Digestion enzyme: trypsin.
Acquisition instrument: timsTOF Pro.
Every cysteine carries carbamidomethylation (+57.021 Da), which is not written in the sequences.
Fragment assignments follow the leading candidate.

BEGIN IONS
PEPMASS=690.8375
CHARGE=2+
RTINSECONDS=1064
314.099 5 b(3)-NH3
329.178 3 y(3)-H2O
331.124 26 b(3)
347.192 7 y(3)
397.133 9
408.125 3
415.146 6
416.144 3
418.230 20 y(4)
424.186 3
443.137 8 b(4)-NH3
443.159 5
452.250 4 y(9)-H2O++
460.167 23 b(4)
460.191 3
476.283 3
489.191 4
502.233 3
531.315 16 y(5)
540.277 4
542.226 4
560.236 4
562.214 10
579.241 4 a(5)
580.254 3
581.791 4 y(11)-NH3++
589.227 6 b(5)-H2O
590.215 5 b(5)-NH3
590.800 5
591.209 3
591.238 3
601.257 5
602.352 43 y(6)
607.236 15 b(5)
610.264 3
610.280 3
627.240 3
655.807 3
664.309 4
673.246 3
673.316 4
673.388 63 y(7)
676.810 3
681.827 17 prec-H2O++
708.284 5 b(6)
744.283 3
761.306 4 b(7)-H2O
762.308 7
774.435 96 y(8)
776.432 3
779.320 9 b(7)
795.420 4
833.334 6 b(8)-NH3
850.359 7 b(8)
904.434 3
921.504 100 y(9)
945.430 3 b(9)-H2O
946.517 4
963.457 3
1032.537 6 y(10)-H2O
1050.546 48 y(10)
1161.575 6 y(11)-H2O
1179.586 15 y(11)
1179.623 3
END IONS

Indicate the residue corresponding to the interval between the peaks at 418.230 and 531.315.
The two peaks differ by 113.085; this matches leucine or isoleucine (L/I), residue mass 113.084.

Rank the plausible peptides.
SNEEFTAAIAEAK
Estimated probability: 99%
Alternative assignments: none close